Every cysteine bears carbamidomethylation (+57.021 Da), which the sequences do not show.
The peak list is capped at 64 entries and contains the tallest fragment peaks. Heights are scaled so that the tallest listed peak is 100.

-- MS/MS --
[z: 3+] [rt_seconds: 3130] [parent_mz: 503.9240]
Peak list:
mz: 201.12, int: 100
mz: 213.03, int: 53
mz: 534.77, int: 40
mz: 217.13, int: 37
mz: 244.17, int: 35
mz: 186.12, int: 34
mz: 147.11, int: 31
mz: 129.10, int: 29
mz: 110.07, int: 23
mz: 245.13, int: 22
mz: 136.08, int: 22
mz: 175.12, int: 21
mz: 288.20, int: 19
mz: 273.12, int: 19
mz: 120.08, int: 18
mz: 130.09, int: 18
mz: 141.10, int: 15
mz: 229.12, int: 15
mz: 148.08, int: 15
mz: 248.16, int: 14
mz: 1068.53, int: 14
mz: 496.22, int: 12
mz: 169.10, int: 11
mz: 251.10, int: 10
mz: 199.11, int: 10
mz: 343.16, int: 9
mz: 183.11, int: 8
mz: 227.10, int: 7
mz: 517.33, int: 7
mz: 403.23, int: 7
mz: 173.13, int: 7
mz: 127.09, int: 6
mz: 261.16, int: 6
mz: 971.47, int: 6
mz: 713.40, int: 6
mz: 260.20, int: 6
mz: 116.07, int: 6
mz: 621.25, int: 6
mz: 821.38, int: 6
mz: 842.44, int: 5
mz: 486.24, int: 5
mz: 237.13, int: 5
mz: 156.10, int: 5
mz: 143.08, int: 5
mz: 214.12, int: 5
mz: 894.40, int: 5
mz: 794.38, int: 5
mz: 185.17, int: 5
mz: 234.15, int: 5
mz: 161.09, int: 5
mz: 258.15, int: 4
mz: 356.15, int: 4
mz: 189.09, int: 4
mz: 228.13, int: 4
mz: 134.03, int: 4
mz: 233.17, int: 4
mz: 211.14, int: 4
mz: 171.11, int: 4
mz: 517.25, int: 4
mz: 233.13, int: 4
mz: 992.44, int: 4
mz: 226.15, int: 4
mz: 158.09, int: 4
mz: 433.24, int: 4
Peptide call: DLNVPEEHQTVTK (very strong, 99%)
PTMs: none; Precursor error: +2.0 ppm; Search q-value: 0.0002; Observed mass: 1508.750 Da
Fragment assignments: y1 (147.11), y2 (248.16), y6 (713.40), y7 (842.44), y8 (971.47), y8^2 (486.24), y9 (1068.53), y9^2 (534.77), b2 (229.12), b3 (343.16), y1-H2O (129.10), y1-NH3 (130.09), y2-NH3^2 (116.07), a2 (201.12), PEE internal (356.15), imm H (110.07)

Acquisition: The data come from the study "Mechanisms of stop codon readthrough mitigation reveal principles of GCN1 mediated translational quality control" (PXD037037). The study's record names Caenorhabditis elegans and Homo sapiens. The protease here was trypsin. Instrument: Q Exactive HF; fragmentation: HCD.